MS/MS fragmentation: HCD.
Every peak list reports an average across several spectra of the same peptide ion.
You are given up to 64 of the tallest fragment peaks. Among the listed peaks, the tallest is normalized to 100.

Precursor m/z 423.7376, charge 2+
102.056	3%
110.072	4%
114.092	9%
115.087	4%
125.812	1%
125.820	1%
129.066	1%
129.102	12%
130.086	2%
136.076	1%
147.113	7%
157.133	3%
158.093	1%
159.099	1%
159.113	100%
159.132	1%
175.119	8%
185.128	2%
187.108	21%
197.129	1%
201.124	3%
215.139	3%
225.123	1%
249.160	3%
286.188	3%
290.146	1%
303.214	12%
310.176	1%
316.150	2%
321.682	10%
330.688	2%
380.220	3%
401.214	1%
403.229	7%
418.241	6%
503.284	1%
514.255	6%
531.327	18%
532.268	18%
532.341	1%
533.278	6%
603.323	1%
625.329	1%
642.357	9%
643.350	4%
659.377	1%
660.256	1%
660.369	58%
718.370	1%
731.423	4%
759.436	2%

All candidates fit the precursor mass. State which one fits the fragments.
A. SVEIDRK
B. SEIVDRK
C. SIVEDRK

Selected: A, SVEIDRK. The matched b and y ions number 10 for A, 5 for B and 6 for C.

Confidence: firm
Labelled peaks:
102.056  Imm-E
129.102  y1-H2O
130.086  y1-NH3
147.113  y1
159.113  a2
187.108  b2
286.188  y2-NH3
303.214  y2
316.150  b3
321.682  y5-H2O++
330.688  y5++
380.220  y6++
401.214  y3-NH3
418.241  y3
514.255  int EIDR
531.327  y4
642.357  y5-H2O
643.350  y5-H2O isotope
660.369  y5
759.436  y6